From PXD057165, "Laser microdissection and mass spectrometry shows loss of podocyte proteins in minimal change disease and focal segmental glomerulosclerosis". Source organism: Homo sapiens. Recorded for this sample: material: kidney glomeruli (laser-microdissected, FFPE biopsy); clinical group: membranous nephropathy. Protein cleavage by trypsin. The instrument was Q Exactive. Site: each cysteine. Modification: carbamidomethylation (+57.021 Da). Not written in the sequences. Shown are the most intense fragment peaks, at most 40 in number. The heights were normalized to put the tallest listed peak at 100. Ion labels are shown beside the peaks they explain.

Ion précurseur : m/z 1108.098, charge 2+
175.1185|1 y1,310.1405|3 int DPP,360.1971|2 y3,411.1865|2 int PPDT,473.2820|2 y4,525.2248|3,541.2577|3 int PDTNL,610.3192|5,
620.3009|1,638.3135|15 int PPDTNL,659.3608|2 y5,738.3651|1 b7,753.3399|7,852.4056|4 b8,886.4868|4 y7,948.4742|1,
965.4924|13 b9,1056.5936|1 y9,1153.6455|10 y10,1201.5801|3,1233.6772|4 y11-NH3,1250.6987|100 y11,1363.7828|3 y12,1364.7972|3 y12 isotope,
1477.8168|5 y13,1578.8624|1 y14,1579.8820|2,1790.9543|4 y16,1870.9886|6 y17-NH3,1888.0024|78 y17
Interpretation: VIDPPDTNLPPGINLWLGQR
Certainty: high
Close rivals: n/a
Modified residues: none
Monoisotopic mass: 2214.1797 Da
Intensity explained: 92%
Bonds covered: 13 of 19
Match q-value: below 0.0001
Organism: Homo sapiens
Neutral mass: 2214.181 Da
Order not fixed by the main ion series: V1-D3, P5-D6, G12-I13, N14-L15, G18-Q19